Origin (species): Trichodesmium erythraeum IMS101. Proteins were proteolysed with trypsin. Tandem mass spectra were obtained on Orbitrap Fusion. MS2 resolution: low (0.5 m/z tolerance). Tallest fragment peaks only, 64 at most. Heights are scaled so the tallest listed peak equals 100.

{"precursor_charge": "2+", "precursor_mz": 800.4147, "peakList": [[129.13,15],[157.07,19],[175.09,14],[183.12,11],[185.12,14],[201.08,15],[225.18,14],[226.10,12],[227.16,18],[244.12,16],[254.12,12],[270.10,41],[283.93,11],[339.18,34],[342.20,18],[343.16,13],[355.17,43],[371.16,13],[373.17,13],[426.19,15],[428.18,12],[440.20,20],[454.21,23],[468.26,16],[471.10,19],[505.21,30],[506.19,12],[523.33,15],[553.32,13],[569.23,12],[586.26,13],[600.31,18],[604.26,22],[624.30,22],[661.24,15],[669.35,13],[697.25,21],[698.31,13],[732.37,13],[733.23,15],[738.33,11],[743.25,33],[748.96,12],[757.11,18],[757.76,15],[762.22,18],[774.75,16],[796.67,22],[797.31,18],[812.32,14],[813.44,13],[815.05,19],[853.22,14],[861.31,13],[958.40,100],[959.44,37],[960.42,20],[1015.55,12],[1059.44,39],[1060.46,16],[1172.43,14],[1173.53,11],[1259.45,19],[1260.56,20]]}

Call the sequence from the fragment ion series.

Since the precursor at m/z 800.4147 has charge 2+, its neutral mass is 1598.815 Da.

y series, read from the C-terminus, starting from water plus a proton (19.018):
y? 505.21: +486.19 = residues not identified by this step
y? 604.26: +99.05 = V
y? 732.37: +128.11 = K/Q
y? 861.31: +128.94 = E
y? 958.40: +97.09 = P
y? 1059.44: +101.04 = T
y? 1172.43: +112.99 = L/I
y? 1259.45: +87.02 = S
Gap from the last y ion to MH+: 340.37 = residues not identified by this step

b series read N-terminus first; origin at a proton (1.007):
b? 157.07: +156.06 = a gap, perhaps R, or G + V
b? 270.10: +113.03 = L/I
b? 428.18: +158.08 = a gap, perhaps A + S, or G + T

From b 270.10, y 1259.45 and the neutral mass: 71.28 = A

The steps fix [156.06 Da]LASLTPE(K/Q)V[486.19 Da], where a mass stands for residues that they leave open. L is written for L/I.

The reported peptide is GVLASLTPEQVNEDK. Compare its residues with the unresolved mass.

GV weighs 156.090, for the gap of 156.06.
NEDK weighs 486.207, for the gap of 486.19.
Whole peptide: calculated 1598.815 Da, measured 1598.815.

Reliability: 99%
Fragment assignments: y4 (505.21), y5 (604.26), y6 (732.37), y7 (861.31), y8 (958.40), y9 (1059.44), y10 (1172.43), y11 (1259.45), b2 (157.07), b3 (270.10), b5 (428.18), y2-H2O (244.12), y3-H2O (373.17), y5-H2O (586.26), b6-H2O (523.33), b7-H2O (624.30), a2 or y1-H2O (129.13), y4 iso1 (506.19), y8 iso1 (959.44), y9 iso1 (1060.46), y10 iso1 (1173.53)